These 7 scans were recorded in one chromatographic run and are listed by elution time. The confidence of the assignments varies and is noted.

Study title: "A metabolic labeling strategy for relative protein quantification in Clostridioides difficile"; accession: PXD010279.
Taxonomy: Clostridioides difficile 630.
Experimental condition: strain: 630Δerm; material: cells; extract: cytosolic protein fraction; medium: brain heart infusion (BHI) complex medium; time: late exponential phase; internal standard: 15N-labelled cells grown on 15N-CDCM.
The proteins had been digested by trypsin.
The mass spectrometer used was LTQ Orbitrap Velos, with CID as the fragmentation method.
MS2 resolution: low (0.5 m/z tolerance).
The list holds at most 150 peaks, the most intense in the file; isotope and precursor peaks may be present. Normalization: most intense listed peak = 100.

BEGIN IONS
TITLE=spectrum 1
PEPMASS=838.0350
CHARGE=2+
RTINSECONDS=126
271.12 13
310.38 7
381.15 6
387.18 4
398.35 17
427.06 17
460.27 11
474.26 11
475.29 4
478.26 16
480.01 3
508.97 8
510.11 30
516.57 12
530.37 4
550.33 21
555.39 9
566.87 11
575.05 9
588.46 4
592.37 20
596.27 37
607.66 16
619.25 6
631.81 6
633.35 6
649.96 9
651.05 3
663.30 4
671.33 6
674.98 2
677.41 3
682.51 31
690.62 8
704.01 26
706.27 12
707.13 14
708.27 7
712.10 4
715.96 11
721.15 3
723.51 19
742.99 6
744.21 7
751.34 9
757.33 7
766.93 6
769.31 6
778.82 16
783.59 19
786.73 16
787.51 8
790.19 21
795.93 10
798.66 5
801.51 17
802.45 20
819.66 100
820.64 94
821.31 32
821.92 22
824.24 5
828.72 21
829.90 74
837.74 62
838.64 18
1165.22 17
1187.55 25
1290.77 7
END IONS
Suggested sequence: no peptide assigned
Observed mass: 1674.055 Da

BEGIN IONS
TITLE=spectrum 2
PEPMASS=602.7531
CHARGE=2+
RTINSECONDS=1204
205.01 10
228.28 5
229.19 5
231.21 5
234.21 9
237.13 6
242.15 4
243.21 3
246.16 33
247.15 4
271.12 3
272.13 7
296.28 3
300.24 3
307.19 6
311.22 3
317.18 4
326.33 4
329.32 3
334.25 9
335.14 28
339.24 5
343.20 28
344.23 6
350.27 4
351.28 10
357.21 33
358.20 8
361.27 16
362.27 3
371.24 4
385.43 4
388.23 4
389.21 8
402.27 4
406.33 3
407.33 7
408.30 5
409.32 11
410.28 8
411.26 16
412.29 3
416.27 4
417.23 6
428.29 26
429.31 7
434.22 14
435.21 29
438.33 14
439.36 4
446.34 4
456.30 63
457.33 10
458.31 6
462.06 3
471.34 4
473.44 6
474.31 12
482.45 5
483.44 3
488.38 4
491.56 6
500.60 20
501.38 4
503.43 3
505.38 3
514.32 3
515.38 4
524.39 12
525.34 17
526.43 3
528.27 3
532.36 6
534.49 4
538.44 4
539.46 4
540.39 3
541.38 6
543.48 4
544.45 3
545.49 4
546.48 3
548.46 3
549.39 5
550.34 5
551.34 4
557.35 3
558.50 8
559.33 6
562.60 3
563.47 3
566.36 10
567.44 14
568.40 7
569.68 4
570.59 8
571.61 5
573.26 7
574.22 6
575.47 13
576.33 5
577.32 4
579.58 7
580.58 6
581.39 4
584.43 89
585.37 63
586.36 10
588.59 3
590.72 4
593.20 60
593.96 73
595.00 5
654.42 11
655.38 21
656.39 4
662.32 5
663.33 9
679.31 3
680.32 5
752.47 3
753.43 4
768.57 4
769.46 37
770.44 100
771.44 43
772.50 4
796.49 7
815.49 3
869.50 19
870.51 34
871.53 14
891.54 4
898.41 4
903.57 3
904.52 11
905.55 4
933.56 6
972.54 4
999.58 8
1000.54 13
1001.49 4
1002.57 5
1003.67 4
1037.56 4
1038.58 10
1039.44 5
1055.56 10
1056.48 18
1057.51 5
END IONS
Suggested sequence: none found
Observed mass: 1203.492 Da

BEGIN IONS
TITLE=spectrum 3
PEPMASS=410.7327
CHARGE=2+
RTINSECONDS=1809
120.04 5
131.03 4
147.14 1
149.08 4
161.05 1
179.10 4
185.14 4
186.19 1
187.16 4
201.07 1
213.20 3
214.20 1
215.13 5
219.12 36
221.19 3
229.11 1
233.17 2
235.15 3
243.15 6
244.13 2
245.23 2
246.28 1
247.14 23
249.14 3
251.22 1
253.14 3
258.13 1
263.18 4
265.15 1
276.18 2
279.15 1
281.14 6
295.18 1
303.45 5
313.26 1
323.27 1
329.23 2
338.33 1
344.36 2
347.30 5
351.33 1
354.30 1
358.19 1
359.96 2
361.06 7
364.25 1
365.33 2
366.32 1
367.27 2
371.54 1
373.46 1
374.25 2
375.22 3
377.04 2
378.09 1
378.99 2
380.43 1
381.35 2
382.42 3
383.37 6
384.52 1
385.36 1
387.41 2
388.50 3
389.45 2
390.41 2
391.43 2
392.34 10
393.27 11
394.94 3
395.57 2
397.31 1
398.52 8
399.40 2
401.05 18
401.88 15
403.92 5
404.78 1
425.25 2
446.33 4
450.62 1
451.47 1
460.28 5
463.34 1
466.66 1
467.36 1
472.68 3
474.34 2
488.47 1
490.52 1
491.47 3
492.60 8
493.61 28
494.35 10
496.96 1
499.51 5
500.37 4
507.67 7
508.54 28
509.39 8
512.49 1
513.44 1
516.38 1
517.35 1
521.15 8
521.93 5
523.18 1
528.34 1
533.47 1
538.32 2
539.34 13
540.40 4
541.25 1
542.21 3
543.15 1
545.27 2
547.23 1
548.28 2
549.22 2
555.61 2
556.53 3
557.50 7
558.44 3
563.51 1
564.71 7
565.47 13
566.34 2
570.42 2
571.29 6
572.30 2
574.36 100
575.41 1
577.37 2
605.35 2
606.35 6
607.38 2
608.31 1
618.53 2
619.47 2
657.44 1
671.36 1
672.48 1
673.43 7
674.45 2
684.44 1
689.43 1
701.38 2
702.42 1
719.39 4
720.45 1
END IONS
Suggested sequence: FVNIAEK
Chance of being right: 0.90
Lower-ranked matches: none found
Mods: none
Intensity explained: 29%
Backbone bonds with an ion: 5 of 6
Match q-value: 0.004
Species: Clostridioides difficile
Observed mass: 819.451 Da
Order not fixed by the main ion series: E6-K7
Peak identities:
mz,ion
219.12,a2
247.14,b2
276.18,y2
347.30,y3
361.06,b3
460.28,y4
474.34,b4
574.36,y5
575.41,y5 isotope
673.43,y6

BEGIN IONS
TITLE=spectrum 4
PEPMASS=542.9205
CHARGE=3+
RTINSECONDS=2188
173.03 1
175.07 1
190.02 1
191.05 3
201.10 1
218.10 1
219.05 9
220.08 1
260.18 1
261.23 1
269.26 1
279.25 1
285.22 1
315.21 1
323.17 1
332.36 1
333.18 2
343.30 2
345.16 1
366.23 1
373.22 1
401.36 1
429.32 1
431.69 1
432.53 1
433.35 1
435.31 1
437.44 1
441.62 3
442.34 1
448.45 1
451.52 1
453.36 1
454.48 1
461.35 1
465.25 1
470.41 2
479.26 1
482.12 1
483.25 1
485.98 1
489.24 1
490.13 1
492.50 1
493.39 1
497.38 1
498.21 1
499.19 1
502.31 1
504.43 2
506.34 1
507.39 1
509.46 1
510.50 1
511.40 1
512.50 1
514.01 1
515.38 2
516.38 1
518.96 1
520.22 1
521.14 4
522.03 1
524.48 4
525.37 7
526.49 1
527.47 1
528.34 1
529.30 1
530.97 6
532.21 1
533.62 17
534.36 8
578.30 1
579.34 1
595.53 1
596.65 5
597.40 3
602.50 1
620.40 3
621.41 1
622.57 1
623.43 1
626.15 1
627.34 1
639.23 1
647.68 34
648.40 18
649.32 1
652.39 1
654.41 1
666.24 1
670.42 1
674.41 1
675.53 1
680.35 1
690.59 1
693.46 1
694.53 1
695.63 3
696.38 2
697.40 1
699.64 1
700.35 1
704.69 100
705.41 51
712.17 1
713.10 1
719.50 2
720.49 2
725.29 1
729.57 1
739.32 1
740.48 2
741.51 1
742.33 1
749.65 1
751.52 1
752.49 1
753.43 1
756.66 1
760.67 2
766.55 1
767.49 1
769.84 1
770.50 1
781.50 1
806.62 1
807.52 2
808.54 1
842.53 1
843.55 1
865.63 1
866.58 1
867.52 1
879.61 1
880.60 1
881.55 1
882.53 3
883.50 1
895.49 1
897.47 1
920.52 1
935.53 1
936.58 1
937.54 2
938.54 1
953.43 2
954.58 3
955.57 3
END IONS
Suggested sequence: no reliable match
Observed mass: 1625.740 Da

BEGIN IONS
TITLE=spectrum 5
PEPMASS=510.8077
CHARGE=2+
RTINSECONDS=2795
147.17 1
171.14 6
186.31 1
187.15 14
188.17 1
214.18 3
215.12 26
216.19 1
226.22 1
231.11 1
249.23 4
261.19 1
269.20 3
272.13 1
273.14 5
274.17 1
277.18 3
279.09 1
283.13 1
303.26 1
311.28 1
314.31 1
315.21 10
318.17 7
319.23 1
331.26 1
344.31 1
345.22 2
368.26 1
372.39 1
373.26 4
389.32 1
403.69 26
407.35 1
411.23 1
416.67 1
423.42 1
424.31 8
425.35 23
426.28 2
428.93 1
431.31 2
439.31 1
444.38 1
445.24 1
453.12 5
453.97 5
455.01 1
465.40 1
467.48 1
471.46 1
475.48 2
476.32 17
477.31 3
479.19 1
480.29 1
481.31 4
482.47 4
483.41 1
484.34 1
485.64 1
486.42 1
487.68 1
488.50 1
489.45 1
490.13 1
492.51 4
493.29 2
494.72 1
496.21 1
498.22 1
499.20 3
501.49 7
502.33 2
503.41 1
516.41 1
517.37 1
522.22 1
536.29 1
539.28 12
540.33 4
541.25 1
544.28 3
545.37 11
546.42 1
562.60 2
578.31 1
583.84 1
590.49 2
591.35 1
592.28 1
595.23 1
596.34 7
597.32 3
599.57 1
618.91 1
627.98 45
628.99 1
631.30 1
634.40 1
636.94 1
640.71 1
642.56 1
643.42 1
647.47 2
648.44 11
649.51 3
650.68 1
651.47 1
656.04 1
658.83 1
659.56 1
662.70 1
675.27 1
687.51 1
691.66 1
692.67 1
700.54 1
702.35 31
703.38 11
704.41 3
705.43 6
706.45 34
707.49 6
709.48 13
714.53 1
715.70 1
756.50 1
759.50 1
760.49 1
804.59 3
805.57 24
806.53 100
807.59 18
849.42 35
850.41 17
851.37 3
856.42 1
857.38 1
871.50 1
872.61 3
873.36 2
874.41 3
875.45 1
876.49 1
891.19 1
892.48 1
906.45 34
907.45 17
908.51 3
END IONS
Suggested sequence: no peptide assigned
Observed mass: 1019.601 Da

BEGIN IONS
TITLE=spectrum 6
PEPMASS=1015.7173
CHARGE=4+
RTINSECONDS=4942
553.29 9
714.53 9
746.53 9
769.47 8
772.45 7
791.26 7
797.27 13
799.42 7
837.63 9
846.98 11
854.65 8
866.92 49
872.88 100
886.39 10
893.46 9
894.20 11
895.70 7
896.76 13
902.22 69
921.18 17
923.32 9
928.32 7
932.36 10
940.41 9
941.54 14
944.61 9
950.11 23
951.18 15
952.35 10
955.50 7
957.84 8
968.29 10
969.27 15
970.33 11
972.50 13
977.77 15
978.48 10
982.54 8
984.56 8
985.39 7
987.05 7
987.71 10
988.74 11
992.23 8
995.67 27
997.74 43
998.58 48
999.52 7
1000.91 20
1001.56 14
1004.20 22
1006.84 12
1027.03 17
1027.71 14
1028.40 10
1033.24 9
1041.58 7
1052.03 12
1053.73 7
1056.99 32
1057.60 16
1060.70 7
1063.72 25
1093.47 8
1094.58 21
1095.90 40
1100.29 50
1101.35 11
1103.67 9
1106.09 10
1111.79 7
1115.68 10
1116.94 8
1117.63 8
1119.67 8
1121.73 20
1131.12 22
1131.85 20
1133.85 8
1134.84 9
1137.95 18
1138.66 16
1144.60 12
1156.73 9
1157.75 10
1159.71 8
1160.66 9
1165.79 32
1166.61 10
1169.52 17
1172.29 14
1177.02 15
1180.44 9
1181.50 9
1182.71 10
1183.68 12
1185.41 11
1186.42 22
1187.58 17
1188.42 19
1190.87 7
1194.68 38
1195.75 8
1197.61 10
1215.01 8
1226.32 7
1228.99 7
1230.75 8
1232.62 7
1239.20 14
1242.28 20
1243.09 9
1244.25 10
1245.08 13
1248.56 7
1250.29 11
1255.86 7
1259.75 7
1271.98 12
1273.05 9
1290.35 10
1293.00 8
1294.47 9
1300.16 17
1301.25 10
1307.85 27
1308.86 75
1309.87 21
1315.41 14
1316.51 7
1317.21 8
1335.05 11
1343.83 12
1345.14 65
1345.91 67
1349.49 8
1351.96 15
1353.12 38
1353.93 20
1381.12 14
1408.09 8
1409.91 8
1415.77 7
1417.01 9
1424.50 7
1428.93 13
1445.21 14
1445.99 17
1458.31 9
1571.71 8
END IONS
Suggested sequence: no peptide assigned
Observed mass: 4058.840 Da

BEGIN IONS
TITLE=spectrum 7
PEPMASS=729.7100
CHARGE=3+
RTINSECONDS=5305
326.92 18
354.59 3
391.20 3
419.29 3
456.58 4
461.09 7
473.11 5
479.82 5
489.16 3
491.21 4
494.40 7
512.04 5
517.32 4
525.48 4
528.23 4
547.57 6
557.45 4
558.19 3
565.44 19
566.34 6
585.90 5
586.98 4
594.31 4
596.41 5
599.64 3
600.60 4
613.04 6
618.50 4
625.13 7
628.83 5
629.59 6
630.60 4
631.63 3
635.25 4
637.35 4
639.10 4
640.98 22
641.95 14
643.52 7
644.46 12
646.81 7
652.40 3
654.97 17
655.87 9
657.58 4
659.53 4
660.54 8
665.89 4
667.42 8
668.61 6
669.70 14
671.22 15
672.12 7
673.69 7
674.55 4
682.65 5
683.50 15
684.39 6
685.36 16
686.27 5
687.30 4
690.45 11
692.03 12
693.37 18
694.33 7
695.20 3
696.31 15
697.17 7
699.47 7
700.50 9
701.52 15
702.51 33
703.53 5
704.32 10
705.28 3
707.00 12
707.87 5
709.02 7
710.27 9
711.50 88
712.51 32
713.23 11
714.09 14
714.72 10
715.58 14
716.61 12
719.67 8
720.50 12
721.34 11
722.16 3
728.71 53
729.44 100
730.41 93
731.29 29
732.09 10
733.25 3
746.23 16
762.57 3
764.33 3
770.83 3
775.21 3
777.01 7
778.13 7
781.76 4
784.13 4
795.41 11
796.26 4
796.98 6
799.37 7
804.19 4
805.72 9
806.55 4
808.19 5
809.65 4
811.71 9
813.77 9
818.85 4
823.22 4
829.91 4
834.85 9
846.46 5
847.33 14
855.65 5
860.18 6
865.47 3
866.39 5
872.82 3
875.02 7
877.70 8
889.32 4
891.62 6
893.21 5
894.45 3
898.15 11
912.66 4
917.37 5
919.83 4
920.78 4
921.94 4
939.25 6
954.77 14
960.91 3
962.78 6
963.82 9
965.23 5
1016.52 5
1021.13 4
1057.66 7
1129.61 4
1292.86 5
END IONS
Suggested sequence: unknown
Observed mass: 2186.108 Da